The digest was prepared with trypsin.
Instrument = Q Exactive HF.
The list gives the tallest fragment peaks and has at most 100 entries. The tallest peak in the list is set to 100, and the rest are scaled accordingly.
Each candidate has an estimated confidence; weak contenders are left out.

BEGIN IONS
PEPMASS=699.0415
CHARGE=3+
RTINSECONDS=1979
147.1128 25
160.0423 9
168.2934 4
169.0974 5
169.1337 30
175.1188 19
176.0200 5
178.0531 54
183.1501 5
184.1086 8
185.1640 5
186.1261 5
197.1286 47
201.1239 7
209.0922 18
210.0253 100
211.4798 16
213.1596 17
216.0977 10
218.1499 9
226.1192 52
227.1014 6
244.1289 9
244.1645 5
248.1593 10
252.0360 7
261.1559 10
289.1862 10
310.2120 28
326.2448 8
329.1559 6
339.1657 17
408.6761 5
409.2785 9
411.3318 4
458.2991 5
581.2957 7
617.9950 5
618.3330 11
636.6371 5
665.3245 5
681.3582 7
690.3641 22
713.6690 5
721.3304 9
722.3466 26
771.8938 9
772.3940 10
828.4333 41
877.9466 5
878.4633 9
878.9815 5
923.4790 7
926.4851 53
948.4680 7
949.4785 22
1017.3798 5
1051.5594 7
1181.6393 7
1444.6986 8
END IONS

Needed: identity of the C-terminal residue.
K (lysine).

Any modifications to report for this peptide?
Modifications to report: none.

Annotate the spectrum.
m/z 147.11: y1
m/z 218.15: y2
m/z 289.19: y3
m/z 581.30: y5
m/z 923.48: y8
m/z 1051.56: y9
m/z 722.35: y12++
m/z 771.89: y13++
m/z 828.43: y14++
m/z 926.49: y16++
m/z 618.00: y16+++
m/z 244.13: b2
m/z 201.12: y2-NH3
m/z 226.12: b2-H2O
m/z 227.10: b2-NH3
m/z 310.21: internal-PVI
m/z 409.28: internal-PVIV
m/z 772.39: y13++ iso1

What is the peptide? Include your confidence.
DKPVIVYNDKDKVYEAAK
Probability correct: 0.99
Not ruled out: none close